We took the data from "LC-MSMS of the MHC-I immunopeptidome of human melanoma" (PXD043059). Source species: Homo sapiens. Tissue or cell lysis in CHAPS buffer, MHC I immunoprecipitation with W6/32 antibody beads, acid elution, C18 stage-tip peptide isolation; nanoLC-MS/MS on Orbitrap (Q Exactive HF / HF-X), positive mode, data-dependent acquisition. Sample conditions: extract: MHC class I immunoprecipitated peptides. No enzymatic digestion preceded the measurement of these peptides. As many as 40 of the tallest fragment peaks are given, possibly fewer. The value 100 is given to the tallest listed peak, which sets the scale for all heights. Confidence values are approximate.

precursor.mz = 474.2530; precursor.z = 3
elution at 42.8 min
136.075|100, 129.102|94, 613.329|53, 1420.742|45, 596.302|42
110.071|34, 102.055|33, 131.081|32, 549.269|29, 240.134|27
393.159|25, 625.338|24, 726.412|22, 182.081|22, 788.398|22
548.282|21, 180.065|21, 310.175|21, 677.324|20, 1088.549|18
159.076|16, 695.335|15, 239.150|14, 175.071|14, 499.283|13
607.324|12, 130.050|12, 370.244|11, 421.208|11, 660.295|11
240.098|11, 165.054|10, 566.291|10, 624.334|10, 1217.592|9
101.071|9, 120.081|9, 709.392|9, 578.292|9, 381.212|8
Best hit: KQLENLEQQKY (99%)
Theoretical neutral mass: 1419.7358 Da
Explained intensity: 57%
Bond coverage: 7 of 10
Protein's organism: Homo sapiens
Order taken from the database: K1-L3
Ions assigned:
- Q immonium, 101.07
- E immonium, 102.06
- Y immonium, 136.08
- y1, 182.08
- b2-18, 239.15
- b2-17, 240.13
- y2, 310.18
- b3, 370.24
- y3-17, 421.21
- b4, 499.28
- y4-18, 548.28
- y4-17, 549.27
- y4, 566.29
- b5-17, 596.30
- b5, 613.33
- y5-18, 677.32
- y5, 695.34
- b6-17, 709.39
- b6, 726.41
- prec, 1420.74